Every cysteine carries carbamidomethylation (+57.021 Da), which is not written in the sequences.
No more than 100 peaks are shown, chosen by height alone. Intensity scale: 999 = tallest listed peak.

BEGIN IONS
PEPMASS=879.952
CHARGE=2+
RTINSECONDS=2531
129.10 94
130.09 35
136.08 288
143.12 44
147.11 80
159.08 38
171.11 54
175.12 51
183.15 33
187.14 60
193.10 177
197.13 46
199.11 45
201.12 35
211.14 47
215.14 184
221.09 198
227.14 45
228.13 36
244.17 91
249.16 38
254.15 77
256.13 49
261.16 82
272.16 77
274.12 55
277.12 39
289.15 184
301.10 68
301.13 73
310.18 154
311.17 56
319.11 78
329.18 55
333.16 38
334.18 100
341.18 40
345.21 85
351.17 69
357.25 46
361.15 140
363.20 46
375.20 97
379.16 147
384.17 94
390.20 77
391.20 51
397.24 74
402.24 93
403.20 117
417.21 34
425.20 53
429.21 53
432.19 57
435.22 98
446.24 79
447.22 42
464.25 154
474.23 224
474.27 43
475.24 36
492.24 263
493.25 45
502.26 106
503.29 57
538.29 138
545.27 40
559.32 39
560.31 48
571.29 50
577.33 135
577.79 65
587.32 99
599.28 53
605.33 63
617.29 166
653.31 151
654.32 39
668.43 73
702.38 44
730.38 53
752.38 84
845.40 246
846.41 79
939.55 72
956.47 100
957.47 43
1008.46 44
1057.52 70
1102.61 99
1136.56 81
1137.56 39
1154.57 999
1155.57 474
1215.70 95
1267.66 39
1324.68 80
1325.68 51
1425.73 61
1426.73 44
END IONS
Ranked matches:
1) GYITGIPTGFVDLDYK: 99%
PTMs: none
Calculated mass: 1757.8876 Da
Share of listed intensity explained: 64%
Cleavages seen: 13 of 15
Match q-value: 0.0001
Protein match: Replicative DNA helicase (Cthe_2256, A3DHM9)
Residues: 181-196
Species: Acetivibrio thermocellus
Precursor neutral mass: 1757.889 Da
Order taken from the database: G1-Y2, G9-F10
Assigned peaks: 129.10 [y1-H2O], 130.09 [y1-NH3], 136.08 [Imm-Y], 143.12 [int. GI-CO], 147.11 [y1], 159.08 [int. TG], 171.11 [int. GI], 183.15 [int. IP-CO], 187.14 [int. IT-CO], 193.10 [a2], 197.13 [int. IT-H2O], 199.11 [int. PT], 211.14 [int. IP], 215.14 [int. IT], 221.09 [b2], 254.15 [int. ITG-H2O], 256.13 [int. PTG], 272.16 [int. ITG], 310.18 [y2], 334.18 [b3], 403.20 [int. PTGF], 417.21 [b4-H2O], 425.20 [y3], 435.22 [b4], 464.25 [a5], 474.23 [b5-H2O], 475.24 [b5-H2O isotope], 492.24 [b5], 493.25 [b5 isotope], 502.26 [int. PTGFV], 538.29 [y4], 577.33 [a6], 577.79 [y10 2+], 587.32 [b6-H2O], 605.33 [b6], 617.29 [int. PTGFVD], 653.31 [y5], 654.32 [y5 isotope], 702.38 [b7], 752.38 [y6], 956.47 [y8], 957.47 [y8 isotope], 1057.52 [y9], 1136.56 [y10-H2O], 1137.56 [y10-H2O isotope], 1154.57 [y10], 1155.57 [y10 isotope], 1267.66 [y11], 1324.68 [y12], 1325.68 [y12 isotope], 1425.73 [y13], 1426.73 [y13 isotope]

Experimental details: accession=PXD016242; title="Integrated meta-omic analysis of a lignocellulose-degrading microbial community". Sample details: organism: SEM1b microbial consortium (Ruminiclostridium thermocellum, Coprothermobacter proteolyticus, Methanothermobacter thermautotrophicus and others); material: cells from culture; medium: spruce cellulose medium; time: 18 h. Digestion: trypsin. The spectra come from Q Exactive, and fragmentation was by HCD.